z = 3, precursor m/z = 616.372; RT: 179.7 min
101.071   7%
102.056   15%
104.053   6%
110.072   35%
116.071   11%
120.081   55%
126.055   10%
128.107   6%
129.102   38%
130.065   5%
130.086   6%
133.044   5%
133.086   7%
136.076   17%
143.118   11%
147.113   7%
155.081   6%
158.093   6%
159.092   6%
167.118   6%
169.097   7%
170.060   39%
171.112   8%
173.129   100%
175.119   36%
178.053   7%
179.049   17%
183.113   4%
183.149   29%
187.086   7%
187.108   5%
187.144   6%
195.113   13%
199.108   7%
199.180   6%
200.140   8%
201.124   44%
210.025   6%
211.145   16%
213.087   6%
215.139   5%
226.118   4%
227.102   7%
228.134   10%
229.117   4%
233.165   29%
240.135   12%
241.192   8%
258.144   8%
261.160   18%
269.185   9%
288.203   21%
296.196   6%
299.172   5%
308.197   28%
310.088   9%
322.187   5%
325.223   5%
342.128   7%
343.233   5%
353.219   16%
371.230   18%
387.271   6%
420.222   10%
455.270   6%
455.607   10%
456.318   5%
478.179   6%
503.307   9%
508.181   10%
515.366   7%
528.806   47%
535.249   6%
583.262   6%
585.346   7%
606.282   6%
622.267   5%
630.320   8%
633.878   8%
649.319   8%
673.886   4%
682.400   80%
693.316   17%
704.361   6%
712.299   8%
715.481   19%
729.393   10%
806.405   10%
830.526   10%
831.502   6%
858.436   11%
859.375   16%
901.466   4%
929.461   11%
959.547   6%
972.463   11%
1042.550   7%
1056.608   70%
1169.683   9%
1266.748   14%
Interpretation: SILGLPPLPEDSIKVIR 99%
Modifications: none
Molecular formula: C85H147N21O24
Calculated mass: 1846.0928 Da
Bonds covered: 12 of 16
Protein: Striatin-interacting protein 1 (STRIP1, Q5VSL9)
Location: 313-329
Organism: Homo sapiens
Fragment annotation:
* 102.056 = imm. E
* 158.093 = y1-NH3
* 173.129 = a2
* 175.119 = y1
* 183.113 = b2-H2O
* 201.124 = b2
* 288.203 = y2
* 296.196 = b3-H2O
* 308.197 = int. LPP
* 342.128 = int. PED
* 343.233 = a4
* 353.219 = b4-H2O
* 371.230 = b4
* 387.271 = y3
* 515.366 = y4
* 528.806 = y9 2+
* 585.346 = y10 2+
* 633.878 = y11 2+
* 649.319 = int. PPLPED
* 673.886 = y12-NH3 2+
* 682.400 = y12 2+
* 715.481 = y6
* 959.547 = y8
* 1056.608 = y9
* 1169.683 = y10
* 1266.748 = y11

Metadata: Taxonomy: Homo sapiens. Digest: trypsin. Peptides were fragmented with HCD.